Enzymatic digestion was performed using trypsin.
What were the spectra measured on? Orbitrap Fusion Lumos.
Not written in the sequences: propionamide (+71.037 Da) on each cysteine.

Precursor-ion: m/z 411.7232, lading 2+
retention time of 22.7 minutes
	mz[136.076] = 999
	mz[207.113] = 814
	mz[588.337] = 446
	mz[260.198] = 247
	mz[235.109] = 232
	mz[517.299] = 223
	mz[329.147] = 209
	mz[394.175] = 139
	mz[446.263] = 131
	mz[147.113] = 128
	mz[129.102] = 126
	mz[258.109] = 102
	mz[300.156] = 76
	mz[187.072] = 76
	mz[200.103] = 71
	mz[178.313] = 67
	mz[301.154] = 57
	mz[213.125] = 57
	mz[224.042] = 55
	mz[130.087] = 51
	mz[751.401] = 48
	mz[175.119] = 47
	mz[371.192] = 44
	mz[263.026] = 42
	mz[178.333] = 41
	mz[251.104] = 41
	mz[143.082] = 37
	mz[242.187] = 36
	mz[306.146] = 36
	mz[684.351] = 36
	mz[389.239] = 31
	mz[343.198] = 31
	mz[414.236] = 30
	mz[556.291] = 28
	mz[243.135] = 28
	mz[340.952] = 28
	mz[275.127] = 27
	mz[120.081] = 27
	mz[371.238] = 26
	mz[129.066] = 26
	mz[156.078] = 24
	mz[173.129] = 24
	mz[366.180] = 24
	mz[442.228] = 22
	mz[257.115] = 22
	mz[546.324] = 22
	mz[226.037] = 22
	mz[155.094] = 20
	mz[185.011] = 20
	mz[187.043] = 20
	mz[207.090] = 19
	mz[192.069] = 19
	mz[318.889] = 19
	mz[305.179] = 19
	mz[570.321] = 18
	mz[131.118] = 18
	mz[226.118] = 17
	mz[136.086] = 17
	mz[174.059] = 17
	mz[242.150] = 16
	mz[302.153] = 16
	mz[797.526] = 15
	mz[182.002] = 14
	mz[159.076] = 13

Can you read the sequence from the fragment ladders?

Precursor m/z 411.7232, charge 2+, neutral mass 821.432 Da.

The y series goes from the C-terminus, and its starting value is water plus a proton (19.018):
y1 147.113: +128.095 = K
y2 260.198: +113.085 = L/I
y3 389.239: +129.041 = E
y4 446.263: +57.024 = G
y5 517.299: +71.036 = A
y6 588.337: +71.038 = A
y7 751.401: +163.064 = Y
Gap from the last y ion to MH+: 71.04 = A

b ladder, starting at 1.007 for a proton, read from the N-terminus:
b2 235.109: +234.102 = a gap that could be A + Y, or F + S, or H + P
b3 306.146: +71.037 = A

The matching sequence is AYAAGELK, which has a calculated mass of 821.428 Da. The mass differences alone cannot distinguish L from I.

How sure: 99%
Fragment matches:
ion	m/z
int. AG	129.066
y1-H2O	129.102
y1-NH3	130.087
immonium Y	136.076
int. AA	143.082
y1	147.113
int. GE-CO	159.076
int. GE	187.072
int. AAG	200.103
a2	207.113
b2	235.109
y2-H2O	242.187
int. EL	243.135
int. AGE	258.109
y2	260.198
int. GEL	300.156
b3	306.146
int. AAGE	329.147
int. AGEL	371.192
y3	389.239
y4	446.263
y5	517.299
y6-H2O	570.321
y6	588.337
y7	751.401